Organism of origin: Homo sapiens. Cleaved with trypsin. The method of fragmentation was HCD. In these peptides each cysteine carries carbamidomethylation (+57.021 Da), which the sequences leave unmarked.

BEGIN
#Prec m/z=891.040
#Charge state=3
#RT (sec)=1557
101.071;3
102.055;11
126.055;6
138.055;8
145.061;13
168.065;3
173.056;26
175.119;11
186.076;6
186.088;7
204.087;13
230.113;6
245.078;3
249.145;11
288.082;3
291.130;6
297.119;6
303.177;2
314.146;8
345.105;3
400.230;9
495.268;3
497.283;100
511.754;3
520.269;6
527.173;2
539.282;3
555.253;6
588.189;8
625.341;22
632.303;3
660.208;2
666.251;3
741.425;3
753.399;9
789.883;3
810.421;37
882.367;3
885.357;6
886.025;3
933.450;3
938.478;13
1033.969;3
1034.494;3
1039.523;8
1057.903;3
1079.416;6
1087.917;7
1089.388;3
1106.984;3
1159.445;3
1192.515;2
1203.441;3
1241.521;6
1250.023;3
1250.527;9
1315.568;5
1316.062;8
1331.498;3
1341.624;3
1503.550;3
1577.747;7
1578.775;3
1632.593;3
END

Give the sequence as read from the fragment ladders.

Since the precursor at m/z 891.040 has charge 3+, its neutral mass is 2670.098 Da.

y ladder from the C-terminus, baseline water + proton = 19.018:
y1 175.119: +156.101 = R
y2 303.177: +128.058 = Q
y3 400.230: +97.053 = P
y4 497.283: +97.053 = P
y5 625.341: +128.058 = Q
y6 753.399: +128.058 = Q
y7 810.421: +57.022 = G
y8 938.478: +128.057 = Q
y9 1039.523: +101.045 = T
The whole peptide (MH+) lies 1631.58 above the last y ion, matching an open gap

From a start of one proton (1.007), the b ions read from the N-terminal end:
b 173.056: +172.049 = possibly D + G (order not shown)
b 288.082: +115.026 = D
b 345.105: +57.023 = G
b 588.189: +243.084 = possibly D + Q, or E + N, or G + W (order not shown)
b 1089.388: +501.199 = an open gap
b 1203.441: +114.053 = N
b 1331.498: +128.057 = Q
b 1503.550: +172.052 = possibly D + G (order not shown)
b 1632.593: +129.043 = E

Together the steps give (172.049 Da)DG(243.084 Da)(501.199 Da)NQ(172.052 Da)ETQGQQPPQR, with each open stretch written as its mass.

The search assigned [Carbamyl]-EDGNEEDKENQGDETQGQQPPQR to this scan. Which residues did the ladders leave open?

172.049 Da is [Carbamyl]-E, whose residues add up to 172.048.
243.084 Da is NE, whose residues add up to 243.086.
501.199 Da is EDKE, whose residues add up to 501.207.
172.052 Da is GD, whose residues add up to 172.048.
Calculated mass 2670.103 Da; observed 2670.098 Da.

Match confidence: 99%
What each peak is: 101.071 [imm. Q], 102.055 [imm. E], 145.061 [a1], 173.056 [b1], 175.119 [y1], 186.088 [int(QG)], 230.113 [int(TQ)], 245.078 [int(ED)], 249.145 [y4++], 288.082 [b2], 303.177 [y2], 314.146 [int(QGQ)], 345.105 [b3], 400.230 [y3], 497.283 [y4], 511.754 [y9-NH3++], 520.269 [y9++], 588.189 [b5], 625.341 [y5], 666.251 [b11++], 753.399 [y6], 810.421 [y7], 885.357 [precursor-NH3+++], 938.478 [y8], 1039.523 [y9], 1079.416 [b19-NH3++], 1087.917 [b19++], 1089.388 [b9], 1106.984 [y19++], 1192.515 [y21++], 1203.441 [b10], 1241.521 [y22-NH3++], 1250.023 [y22++], 1250.527 [y22++ iso1], 1331.498 [b11], 1503.550 [b13], 1632.593 [b14]